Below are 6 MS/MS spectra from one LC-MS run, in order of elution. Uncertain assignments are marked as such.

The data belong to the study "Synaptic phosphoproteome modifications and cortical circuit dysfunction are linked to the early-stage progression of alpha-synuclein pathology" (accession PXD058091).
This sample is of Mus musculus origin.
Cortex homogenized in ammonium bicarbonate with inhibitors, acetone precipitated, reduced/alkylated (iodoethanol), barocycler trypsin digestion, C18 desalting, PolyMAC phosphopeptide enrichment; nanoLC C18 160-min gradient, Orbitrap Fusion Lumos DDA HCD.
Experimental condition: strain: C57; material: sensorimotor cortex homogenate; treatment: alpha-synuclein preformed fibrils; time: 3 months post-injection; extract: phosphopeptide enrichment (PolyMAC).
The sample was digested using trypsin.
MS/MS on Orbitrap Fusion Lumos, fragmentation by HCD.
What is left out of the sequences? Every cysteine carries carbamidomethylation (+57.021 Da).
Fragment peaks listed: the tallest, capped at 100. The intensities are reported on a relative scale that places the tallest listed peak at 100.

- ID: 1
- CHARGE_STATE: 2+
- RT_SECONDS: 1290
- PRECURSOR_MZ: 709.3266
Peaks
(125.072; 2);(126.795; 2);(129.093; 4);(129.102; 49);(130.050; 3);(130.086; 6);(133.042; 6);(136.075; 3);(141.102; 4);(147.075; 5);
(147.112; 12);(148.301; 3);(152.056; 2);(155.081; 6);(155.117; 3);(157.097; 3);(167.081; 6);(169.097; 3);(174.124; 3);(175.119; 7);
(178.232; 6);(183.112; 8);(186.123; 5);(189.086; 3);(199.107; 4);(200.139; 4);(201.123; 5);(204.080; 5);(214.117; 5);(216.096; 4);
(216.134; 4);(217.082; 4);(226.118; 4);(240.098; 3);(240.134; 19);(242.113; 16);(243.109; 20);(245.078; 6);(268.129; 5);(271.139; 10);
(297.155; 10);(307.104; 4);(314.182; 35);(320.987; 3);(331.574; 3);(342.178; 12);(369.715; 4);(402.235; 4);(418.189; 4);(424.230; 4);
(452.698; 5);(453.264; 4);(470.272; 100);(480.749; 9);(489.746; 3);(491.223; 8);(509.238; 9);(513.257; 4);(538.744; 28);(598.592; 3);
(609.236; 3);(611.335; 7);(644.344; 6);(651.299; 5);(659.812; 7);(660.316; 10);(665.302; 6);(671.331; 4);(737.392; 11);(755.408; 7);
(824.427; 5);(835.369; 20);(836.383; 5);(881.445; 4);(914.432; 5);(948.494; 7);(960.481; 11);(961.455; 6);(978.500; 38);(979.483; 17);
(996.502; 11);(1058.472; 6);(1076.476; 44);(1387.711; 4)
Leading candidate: GGVGAPGSPST[+79.9663]PPTR
Estimated probability: 0.55
Other candidates: GGVGAPGSPS[+79.9663]TPPTR, probability 0.35; GGVGAPGS[+79.9663]PSTPPTR, probability 0.10
The fragments leave the site open.
Species: Mus musculus
Observed mass: 1416.639 Da
What each peak is for the first candidate:
- 129.102: internal GV-CO
- 141.102: internal AP-CO
- 155.081: internal PG
- 157.097: internal GV
- 169.097: internal AP
- 175.119: y1
- 186.123: a3
- 199.107: internal PT
- 214.117: b3
- 226.118: internal GAP
- 242.113: internal PGS
- 271.139: b4
- 314.182: a5
- 342.178: b5
- 418.189: y7(2+)
- 452.698: y8-H2O(2+)
- 470.272: y4
- 538.744: y10(2+)
- 737.392: y7-H3PO4
- 824.427: y8-H3PO4
- 835.369: y7
- 881.445: y9-H3PO4
- 978.500: y10-H3PO4
- 1058.472: y10-H2O
- 1076.476: y10

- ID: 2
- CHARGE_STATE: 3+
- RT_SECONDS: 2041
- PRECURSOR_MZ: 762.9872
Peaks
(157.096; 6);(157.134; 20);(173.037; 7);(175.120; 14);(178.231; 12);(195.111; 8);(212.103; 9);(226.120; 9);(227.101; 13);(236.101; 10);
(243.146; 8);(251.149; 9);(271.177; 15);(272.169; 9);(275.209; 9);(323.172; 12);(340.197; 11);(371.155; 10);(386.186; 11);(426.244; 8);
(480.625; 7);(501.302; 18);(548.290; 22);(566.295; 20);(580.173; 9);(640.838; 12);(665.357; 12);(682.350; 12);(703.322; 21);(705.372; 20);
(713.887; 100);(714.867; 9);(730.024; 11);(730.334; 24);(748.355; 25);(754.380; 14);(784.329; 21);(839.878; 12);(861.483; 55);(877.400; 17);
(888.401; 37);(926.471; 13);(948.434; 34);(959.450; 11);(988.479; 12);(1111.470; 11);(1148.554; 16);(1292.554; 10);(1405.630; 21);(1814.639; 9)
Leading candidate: AIS[+79.9663]CPSGEPCSLAESDDRQK
Estimated probability: 0.90
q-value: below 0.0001
Species: Mus musculus
Observed mass: 2285.940 Da
Order not shown by the fragments: A1-C4, S6-E8, P9-C10, S11-L12, S15-K20
What each peak is:
- 157.134: a2
- 371.155: internal PSGE
- 703.322: y12(2+)
- 730.334: prec-H3PO4(3+)
- 748.355: y6
- 784.329: b8-H3PO4
- 839.878: y15(2+)
- 877.400: y7
- 888.401: y16(2+)
- 948.434: y8
- 1148.554: y10
- 1405.630: y12

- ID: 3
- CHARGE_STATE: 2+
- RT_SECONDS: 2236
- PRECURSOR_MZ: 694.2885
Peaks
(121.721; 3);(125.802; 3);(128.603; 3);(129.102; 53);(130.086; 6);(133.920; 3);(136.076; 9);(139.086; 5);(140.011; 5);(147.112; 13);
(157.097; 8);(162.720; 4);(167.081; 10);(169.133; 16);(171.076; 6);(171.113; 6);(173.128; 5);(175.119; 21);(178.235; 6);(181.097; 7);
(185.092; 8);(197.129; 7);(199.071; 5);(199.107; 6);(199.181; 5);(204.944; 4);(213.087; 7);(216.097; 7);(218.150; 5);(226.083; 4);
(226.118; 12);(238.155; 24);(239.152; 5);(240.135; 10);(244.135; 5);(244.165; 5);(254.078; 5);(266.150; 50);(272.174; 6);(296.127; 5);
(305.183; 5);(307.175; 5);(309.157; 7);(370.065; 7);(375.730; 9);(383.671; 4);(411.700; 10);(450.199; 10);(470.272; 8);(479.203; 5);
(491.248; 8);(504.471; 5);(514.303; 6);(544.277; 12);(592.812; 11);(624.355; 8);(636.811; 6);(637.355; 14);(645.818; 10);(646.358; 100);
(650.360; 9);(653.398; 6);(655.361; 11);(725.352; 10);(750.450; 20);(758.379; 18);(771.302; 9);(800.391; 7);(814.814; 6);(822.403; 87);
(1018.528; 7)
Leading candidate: DSS[+79.9663]PVPSFGEGTK
Estimated probability: 0.85
Species: Mus musculus
Observed mass: 1386.562 Da
Order not shown by the fragments: D1-S3, P4-V5, S7-F8, G9-E10, G11-T12
What each peak is:
- 129.102: y1-H2O
- 130.086: y1-NH3
- 147.112: y1
- 305.183: y3
- 370.065: b3
- 411.700: y8(2+)
- 491.248: y5
- 544.277: y11-H3PO4(2+)
- 725.352: y7
- 822.403: y8
- 1018.528: y10

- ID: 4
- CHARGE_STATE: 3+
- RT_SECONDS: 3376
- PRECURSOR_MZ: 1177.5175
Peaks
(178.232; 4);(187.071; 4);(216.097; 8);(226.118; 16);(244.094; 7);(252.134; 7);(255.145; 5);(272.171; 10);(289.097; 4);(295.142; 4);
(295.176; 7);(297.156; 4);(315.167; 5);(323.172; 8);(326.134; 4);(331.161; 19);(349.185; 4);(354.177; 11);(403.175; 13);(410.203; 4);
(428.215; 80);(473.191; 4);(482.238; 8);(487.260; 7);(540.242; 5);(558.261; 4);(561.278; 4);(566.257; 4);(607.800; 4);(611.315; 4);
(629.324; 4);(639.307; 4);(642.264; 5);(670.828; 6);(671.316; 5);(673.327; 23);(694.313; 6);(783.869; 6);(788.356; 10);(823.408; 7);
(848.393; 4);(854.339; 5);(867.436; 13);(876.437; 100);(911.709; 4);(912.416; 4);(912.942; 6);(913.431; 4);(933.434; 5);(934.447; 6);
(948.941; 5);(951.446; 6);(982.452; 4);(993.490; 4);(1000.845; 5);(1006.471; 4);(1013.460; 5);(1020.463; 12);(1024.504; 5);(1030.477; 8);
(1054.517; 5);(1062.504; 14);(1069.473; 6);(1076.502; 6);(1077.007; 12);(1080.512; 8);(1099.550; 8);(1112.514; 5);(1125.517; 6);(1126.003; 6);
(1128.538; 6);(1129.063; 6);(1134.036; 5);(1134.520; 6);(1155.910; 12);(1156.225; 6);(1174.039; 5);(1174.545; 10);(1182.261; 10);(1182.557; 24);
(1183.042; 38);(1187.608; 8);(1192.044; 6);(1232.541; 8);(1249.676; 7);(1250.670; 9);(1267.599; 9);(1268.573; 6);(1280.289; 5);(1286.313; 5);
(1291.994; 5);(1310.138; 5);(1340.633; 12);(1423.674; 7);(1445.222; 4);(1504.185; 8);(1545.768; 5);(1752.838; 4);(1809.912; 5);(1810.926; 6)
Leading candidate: RMDEQRVDLAGS[+79.9663]PEQEASGLPDPQQQCPPGAS
Estimated probability: 0.90
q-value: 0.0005
Species: Mus musculus
Observed mass: 3529.531 Da
Order not shown by the fragments: R1-D3, E4-D8, L9-A10, G11-P21, P23-C27, P29-S32
What each peak is:
- 216.097: y3-H2O
- 226.118: internal PGA
- 252.134: internal PPG
- 323.172: internal PPGA
- 331.161: y4
- 354.177: internal PQQ
- 403.175: b3
- 410.203: y5-H2O
- 428.215: y5
- 482.238: internal PQQQ
- 566.257: internal PDPQQ
- 607.800: b10(2+)
- 642.264: b5-H2O
- 670.828: b12-H3PO4(2+)
- 694.313: internal PDPQQQ
- 783.869: b14-H3PO4(2+)
- 912.416: b16-H3PO4(2+)
- 1013.460: b8-NH3
- 1030.477: b8
- 1069.473: y10
- 1076.502: b20-H3PO4(2+)
- 1077.007: b20-H3PO4(2+) M+1
- 1174.039: b21(2+)
- 1174.545: b21(2+) M+1
- 1182.557: b22-H3PO4(2+)
- 1340.633: b12-H3PO4

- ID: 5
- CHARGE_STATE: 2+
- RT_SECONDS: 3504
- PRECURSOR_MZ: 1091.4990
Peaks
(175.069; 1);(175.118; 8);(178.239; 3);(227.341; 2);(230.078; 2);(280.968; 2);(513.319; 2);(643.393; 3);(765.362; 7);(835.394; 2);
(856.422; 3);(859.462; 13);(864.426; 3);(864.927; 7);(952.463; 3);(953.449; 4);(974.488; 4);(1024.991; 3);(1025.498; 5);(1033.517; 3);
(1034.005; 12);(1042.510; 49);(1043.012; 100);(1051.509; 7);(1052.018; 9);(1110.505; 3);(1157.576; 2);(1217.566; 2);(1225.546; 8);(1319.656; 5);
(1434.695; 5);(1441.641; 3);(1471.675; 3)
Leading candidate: GLGEHRDYLS[+79.9663]DSELNQLR
Estimated probability: 0.90
Species: Mus musculus
Observed mass: 2180.983 Da
Order not shown by the fragments: G1-D7, Y8-S10, S12-E13, L14-L17
What each peak is:
- 175.118: y1
- 643.393: y5
- 765.362: b7
- 859.462: y7
- 864.426: y14-H3PO4(2+)
- 974.488: y8
- 1042.510: prec-H3PO4(2+)
- 1043.012: prec-H3PO4(2+) M+1
- 1225.546: b11-H3PO4
- 1319.656: y11-H3PO4
- 1434.695: y12-H3PO4
- 1441.641: b13-H3PO4

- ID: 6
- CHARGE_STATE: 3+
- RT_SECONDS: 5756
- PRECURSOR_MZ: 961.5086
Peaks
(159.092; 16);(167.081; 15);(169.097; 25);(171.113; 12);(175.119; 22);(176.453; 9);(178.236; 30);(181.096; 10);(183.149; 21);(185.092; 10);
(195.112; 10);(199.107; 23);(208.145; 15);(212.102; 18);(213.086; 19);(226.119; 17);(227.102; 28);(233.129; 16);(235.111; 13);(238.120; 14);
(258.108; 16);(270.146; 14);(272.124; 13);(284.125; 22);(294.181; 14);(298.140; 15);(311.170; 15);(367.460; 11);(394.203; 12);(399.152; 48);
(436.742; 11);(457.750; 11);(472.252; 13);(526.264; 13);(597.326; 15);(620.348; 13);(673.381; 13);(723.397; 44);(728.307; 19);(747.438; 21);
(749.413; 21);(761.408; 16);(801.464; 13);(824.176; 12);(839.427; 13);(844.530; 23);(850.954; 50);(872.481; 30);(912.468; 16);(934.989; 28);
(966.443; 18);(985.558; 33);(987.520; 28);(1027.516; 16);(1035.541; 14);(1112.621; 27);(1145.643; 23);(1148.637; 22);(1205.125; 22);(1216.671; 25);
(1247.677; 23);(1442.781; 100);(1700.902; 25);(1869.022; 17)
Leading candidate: GLAHQLAS[+79.9663]PGLTTLPEASDVASITLALR
Estimated probability: 0.85
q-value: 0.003
Species: Mus musculus
Observed mass: 2881.504 Da
Order not shown by the fragments: G1-L2, A3-L6, A7-L14, S18-V20, A21-L27
What each peak is:
- 171.113: b2
- 175.119: y1
- 457.750: b10-H3PO4(2+)
- 620.348: b6
- 673.381: y13(2+)
- 844.530: y8
- 1145.643: y11
- 1216.671: y12
- 1442.781: y14